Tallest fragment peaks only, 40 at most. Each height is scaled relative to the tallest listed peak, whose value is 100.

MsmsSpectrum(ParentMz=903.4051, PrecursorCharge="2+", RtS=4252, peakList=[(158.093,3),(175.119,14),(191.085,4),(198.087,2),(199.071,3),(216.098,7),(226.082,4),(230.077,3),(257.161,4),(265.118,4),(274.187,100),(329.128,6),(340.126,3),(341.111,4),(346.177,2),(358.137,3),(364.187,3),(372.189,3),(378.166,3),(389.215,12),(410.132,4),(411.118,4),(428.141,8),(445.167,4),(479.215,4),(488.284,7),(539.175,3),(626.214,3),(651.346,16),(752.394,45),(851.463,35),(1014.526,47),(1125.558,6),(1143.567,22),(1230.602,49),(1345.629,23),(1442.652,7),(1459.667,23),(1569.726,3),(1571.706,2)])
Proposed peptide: MSQNDSEYVTYVDVR
Confidence: 0.99
Modifications: none
Precursor mass error: +1.0 ppm
Backbone bonds with an ion: 12 of 14
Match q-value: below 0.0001
Peak identities: y1 +R (175.119) | y2 +V (274.187) | y3 +D (389.215) | y4 +V (488.284) | y5 +Y (651.346) | y6 +T (752.394) | y7 +V (851.463) | y8 +Y (1014.526) | y9 +E (1143.567) | y10 +S (1230.602) | y11 +D (1345.629) | y12 +N (1459.667) | y1-NH3 (158.093) | y2-NH3 (257.161) | y3-NH3 (372.189) | y9-H2O (1125.558) | y12-NH3 (1442.652) | y13-H2O (1569.726) | b3-H2O (329.128) | a2 (191.085) | int. SQ-H2O (198.087) | int. SQ (216.098) | int. ND (230.077) | int. TY (265.118) | int. YVT-H2O (346.177) | int. QND (358.137) | int. YVT (364.187) | int. YVD (378.166) | int. SQND (445.167) | int. SEYV (479.215)

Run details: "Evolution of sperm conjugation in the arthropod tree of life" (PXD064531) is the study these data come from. Sample conditions: organism: Cuerna striata; material: spermatostyles (pooled from several males); extract: SDS-PAGE gel slice, in-gel tryptic digest; fraction: gel slice 4. Proteolysis was carried out with trypsin. Data acquired on Orbitrap Fusion Lumos.